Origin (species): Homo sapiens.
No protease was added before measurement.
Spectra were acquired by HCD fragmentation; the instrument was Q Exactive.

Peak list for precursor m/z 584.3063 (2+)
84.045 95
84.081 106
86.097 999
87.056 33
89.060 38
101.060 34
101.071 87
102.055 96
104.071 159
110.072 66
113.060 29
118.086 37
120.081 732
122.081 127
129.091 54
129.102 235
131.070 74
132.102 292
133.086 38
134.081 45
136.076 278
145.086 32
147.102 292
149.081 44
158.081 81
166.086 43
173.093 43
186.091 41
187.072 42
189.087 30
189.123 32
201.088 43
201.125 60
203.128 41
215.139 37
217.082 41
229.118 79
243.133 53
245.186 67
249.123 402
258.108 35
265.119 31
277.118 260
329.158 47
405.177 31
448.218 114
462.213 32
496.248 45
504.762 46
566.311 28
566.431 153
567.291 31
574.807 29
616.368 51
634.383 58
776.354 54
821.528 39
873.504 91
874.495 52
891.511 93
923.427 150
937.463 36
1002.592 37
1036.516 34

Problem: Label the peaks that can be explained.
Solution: {"86.097": "Imm-L/I", "120.081": "Imm-F", "249.123": "a2", "132.102": "y1", "277.118": "b2", "923.427": "b7", "84.081": "Imm-K-NH3", "102.055": "Imm-E", "84.045": "Imm-E-H2O", "891.511": "y7", "101.071": "Imm-Q", "245.186": "y2", "634.383": "y5", "776.354": "b6", "258.108": "int EQ", "1036.516": "b8", "87.056": "Imm-N", "462.213": "b7^2", "405.177": "b3"}

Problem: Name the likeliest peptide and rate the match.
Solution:
1. FEQEKNFLI - 0.99

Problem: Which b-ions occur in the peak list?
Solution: b2, b3, b6, b7 and b8.

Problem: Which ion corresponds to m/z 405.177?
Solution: m/z 405.177 is identified as b3, representing the first 3 residues (FEQ), charge 1+.